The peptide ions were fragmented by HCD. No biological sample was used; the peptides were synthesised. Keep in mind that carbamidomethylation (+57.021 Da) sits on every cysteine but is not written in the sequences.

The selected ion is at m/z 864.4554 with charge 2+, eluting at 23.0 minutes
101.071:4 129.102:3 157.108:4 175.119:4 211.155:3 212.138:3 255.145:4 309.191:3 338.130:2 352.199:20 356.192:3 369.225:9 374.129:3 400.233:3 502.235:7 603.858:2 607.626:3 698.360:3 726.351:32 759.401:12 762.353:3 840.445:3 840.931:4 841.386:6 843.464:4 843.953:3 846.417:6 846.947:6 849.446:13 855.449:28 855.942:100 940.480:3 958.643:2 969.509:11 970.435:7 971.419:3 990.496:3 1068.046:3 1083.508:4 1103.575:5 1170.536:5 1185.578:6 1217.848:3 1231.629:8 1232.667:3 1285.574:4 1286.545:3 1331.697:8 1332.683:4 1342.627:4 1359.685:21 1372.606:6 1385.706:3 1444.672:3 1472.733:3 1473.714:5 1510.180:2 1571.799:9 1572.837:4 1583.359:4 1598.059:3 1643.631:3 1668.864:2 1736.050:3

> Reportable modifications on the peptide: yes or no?
None.

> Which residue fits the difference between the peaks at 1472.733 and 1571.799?
The two peaks differ by 99.066; this matches valine (V), residue mass 99.068.

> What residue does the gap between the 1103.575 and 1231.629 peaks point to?
gap=128.054; residue=glutamine (Q); residue mass=128.059

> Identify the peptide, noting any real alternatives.
  RVSSLSESSGLQQPPR | very high

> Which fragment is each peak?
101.071 (immonium Q), 157.108 (y1-H2O), 175.119 (y1), 255.145 (y2-NH3), 352.199 (y3-NH3), 369.225 (y3), 759.401 (b7), 855.449 (parent-H2O(2+)), 855.942 (parent-NH3(2+)), 969.509 (y9), 990.496 (b10), 1103.575 (b11), 1185.578 (y11), 1231.629 (b12), 1331.697 (a13), 1359.685 (b13), 1385.706 (y13), 1472.733 (y14), 1571.799 (y15)

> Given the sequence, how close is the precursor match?
Calc. m/z 864.4554, error 0.0 ppm.

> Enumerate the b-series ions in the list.
b7, b10, b11, b12 and b13.